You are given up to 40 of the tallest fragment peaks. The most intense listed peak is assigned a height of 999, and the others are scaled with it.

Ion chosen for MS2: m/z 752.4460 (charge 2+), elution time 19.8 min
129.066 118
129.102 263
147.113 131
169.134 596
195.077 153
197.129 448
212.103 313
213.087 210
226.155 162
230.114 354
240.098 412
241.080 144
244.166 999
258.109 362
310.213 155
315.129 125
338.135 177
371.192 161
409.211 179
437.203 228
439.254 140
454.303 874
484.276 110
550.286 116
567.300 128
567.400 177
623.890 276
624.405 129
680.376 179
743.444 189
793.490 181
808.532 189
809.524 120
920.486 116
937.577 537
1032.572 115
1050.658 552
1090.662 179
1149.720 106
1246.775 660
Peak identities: 147.113 y1 +K; 244.166 y2 +P; 454.303 y4 +PL; 808.532 y7 +QLL; 937.577 y8 +E; 1050.658 y9 +I; 1149.720 y10 +V; 1246.775 y11 +P; 623.890 y11^2; 258.109 b2 +QE; 129.102 y1-H2O; 226.155 y2-H2O; 240.098 b2-H2O; 241.080 b2-NH3; 338.135 b3-NH3; 437.203 b4-NH3; 550.286 b5-NH3; 1032.572 b9-H2O; 230.114 a2; 743.444 prec-H2O^2; 169.134 int. PV-CO; 197.129 int. PV; 310.213 int. PVI; 371.192 int. IEQ; 439.254 int. EPVI; 484.276 int. IEQL
Peptide matches:
1. QEPVIEQLLPLPK: 0.99
Mods: none; Monoisotopic mass: 1502.8708 Da; Precursor mass error: +4.4 ppm; Share of listed intensity explained: 79%; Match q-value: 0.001; Measured neutral mass: 1502.877 Da; Residues whose order the peaks leave open: Q1-E2, Q7-L9, P10-L11

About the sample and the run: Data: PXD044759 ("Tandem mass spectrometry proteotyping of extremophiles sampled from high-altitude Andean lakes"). Environmental isolates cultivated from high-altitude Andean lakes were identified by tandem mass spectrometry proteotyping and compared with 16S rRNA gene sequencing. This dataset holds the shotgun proteome of isolate SS13, a potential new genus related to Chromatiaceae/Alteromonadaceae, searched against a Rheinheimera pan-proteome and its own genome-derived database. Experimental condition: organism: unclassified Chromatiaceae bacterium; strain: isolate SS13; material: cells. Protein digestion was performed with trypsin. Instrument = Q Exactive HF.